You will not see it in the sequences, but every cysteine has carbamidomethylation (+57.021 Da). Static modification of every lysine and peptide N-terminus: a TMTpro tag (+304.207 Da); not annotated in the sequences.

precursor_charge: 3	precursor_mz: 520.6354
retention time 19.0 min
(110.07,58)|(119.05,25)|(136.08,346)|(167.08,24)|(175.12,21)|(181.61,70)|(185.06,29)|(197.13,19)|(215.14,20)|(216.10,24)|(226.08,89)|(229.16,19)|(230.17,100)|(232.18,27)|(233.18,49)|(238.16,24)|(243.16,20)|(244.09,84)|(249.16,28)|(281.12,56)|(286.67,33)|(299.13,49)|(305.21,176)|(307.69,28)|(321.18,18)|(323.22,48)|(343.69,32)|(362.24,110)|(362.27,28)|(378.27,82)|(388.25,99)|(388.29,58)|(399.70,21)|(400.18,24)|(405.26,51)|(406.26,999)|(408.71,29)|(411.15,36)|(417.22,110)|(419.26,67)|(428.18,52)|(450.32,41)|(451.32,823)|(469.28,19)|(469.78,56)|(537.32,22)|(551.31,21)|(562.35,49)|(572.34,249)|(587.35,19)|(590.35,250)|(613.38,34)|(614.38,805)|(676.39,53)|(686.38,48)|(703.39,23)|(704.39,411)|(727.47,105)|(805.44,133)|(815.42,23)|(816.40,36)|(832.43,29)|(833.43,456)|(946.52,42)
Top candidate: TPSNELYK (prob. 90%); or NGDILEYK (prob. 5%)
Mods: only the fixed ones | Chemical formula: C58[13C]14H116N12[15N]4O21 | Calculated mass: 1558.8852 Da | Error: -0.5 ppm | Bonds covered: 6 of 7
Assigned peaks (top candidate):
(110.07,58) [unassigned]|(119.05,25) [unassigned]|(136.08,346) [imm(Y)]|(167.08,24) [unassigned]|(175.12,21) [unassigned]|(181.61,70) [unassigned]|(185.06,29) [unassigned]|(197.13,19) [unassigned]|(215.14,20) [unassigned]|(216.10,24) [int NE-CO]|(226.08,89) [int NE-H2O]|(229.16,19) [unassigned]|(230.17,100) [unassigned]|(232.18,27) [unassigned]|(233.18,49) [unassigned]|(238.16,24) [unassigned]|(243.16,20) [unassigned]|(244.09,84) [int NE]|(249.16,28) [unassigned]|(281.12,56) [int PSN-H2O]|(286.67,33) [unassigned]|(299.13,49) [int PSN]|(305.21,176) [whole tag]|(307.69,28) [y2++]|(321.18,18) [unassigned]|(323.22,48) [unassigned]|(343.69,32) [unassigned]|(362.24,110) [unassigned]|(362.27,28) [unassigned]|(378.27,82) [a1]|(388.25,99) [unassigned]|(388.29,58) [unassigned]|(399.70,21) [unassigned]|(400.18,24) [unassigned]|(405.26,51) [unassigned]|(406.26,999) [b1]|(408.71,29) [unassigned]|(411.15,36) [unassigned]|(417.22,110) [unassigned]|(419.26,67) [unassigned]|(428.18,52) [int PSNE]|(450.32,41) [unassigned]|(451.32,823) [y1]|(469.28,19) [unassigned]|(469.78,56) [unassigned]|(537.32,22) [unassigned]|(551.31,21) [unassigned]|(562.35,49) [a3]|(572.34,249) [b3-H2O]|(587.35,19) [unassigned]|(590.35,250) [b3]|(613.38,34) [unassigned]|(614.38,805) [y2]|(676.39,53) [a4]|(686.38,48) [b4-H2O]|(703.39,23) [unassigned]|(704.39,411) [b4]|(727.47,105) [y3]|(805.44,133) [a5]|(815.42,23) [b5-H2O]|(816.40,36) [b5-NH3]|(832.43,29) [unassigned]|(833.43,456) [b5]|(946.52,42) [b6]

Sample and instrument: The sample material stems from Homo sapiens. Recorded for this sample: material: Merkel cell carcinoma cells. For digestion, trypsin was used. Instrument: Orbitrap Eclipse (fragmentation by HCD).